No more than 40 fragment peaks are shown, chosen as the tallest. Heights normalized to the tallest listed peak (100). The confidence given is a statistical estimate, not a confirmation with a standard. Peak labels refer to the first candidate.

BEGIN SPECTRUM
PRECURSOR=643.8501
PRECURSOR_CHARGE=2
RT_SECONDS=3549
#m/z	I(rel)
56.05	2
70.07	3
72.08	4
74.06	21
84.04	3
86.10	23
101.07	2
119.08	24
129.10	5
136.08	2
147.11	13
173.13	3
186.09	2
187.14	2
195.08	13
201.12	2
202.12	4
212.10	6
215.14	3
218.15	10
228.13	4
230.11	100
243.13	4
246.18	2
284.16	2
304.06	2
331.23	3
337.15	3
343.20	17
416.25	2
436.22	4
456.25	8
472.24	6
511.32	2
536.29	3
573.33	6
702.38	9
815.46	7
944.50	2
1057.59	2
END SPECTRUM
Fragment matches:
147.11,y_1 +K
218.15,y_2 +A
331.23,y_3 +I
573.33,y_5 +NQ
702.38,y_6 +E
815.46,y_7 +L
944.50,y_8 +E
1057.59,y_9 +L
230.11,b_2 +TQ
343.20,b_3 +L
472.24,b_4 +E
129.10,y_1-H2O
201.12,y_2-NH3
212.10,b_2-H2O
74.06,a_1
202.12,a_2
215.14,LE-CO internal
243.13,LE internal
84.04,immonium E-H2O
86.10,immonium L/I
101.07,immonium Q
Top candidate: TQLELENQIAK [high, 99%]
Mods: none | Theoretical neutral mass: 1285.6878 Da | Precursor error: -1.7 ppm | Share of listed intensity explained: 74% | Bond coverage: 8 of 10 | From protein: Voltage-dependent anion channel protein 2 (CNAG_02974, J9VHP1) | Organism: Cryptococcus neoformans | Precursor neutral mass: 1285.686 Da | Order taken from the database: T1-Q2, N7-Q8

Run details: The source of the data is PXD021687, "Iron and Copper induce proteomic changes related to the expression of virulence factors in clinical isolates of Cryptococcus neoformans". Sample: Cryptococcus neoformans VNI. Conditions of this sample: strain: clinical isolate 2807 (VNI); material: cytoplasmic protein extract of yeast cells; medium: minimal medium. Cleaved with trypsin. Run on Q Exactive HF.